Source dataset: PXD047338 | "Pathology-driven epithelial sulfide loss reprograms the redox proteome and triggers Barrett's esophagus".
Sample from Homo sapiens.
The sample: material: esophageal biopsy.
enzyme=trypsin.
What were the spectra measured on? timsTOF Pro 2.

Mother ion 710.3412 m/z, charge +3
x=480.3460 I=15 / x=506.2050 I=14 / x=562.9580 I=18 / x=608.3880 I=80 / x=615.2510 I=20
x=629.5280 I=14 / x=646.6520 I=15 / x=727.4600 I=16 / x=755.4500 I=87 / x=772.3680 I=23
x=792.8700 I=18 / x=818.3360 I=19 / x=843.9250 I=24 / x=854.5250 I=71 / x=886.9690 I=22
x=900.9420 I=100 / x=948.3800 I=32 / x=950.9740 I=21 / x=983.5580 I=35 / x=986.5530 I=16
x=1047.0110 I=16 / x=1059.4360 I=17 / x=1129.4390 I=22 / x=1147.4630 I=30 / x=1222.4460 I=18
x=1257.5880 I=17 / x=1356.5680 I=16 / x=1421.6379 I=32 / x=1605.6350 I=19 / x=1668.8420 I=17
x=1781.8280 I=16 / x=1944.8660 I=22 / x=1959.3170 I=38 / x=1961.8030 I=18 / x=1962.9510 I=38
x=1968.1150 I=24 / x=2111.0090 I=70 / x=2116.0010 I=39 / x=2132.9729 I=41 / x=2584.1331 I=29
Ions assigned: 608.39 (b5), 727.46 (a6), 755.45 (b6), 772.37 (y6), 843.93 (b15++), 854.53 (b7), 900.94 (b16++), 983.56 (b8), 1059.44 (y9), 1129.44 (y10-NH3), 1356.57 (y12-H2O), 1668.84 (b15-H2O)
Candidate: RPIIQFVESGDDKNSNYF
Conf.: 0.90
Calculated monoisotopic mass: 2128.0225 Da | Bonds covered: 8 of 17 | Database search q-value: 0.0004 | Measured neutral mass: 2128.002 Da | Residues whose order the peaks leave open: R1-Q5, G10-D12, K13-S15, Y17-F18